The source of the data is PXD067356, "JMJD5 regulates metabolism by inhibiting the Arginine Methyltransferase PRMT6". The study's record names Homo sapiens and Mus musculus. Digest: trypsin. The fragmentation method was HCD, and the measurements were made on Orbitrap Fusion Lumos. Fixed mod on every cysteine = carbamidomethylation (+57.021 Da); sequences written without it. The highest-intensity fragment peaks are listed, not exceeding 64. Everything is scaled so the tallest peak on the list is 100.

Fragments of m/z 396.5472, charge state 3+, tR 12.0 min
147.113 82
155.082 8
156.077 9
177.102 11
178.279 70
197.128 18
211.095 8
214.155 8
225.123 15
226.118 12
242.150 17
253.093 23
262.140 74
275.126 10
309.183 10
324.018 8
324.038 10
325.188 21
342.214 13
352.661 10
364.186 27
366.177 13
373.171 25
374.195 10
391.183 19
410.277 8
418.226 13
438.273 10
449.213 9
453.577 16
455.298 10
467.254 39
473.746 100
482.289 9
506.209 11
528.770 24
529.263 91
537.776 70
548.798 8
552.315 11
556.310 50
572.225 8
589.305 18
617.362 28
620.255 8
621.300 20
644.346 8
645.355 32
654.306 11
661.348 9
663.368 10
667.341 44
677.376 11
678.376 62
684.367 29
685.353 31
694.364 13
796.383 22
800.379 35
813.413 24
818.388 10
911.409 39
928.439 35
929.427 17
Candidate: LQGK(me2)INDEDK
Certainty: probable
Formula: C50H86N14O19 | Calculated mass: 1186.6194 Da | Share of listed intensity explained: 38% | Backbone bonds with an ion: 8 of 9 | Precursor neutral mass: 1186.620 Da
Fragment annotation: [(147.113, "y_1"), (262.140, "y_2"), (391.183, "y_3"), (506.209, "y_4"), (620.255, "y_5"), (473.746, "y_8++"), (537.776, "y_9++"), (242.150, "b_2"), (455.298, "b_4"), (373.171, "y_3-H2O"), (528.770, "y_9-H2O++"), (529.263, "y_9-NH3++"), (225.123, "b_2-NH3"), (438.273, "b_4-NH3"), (214.155, "a_2"), (342.214, "QGK(me2) internal")]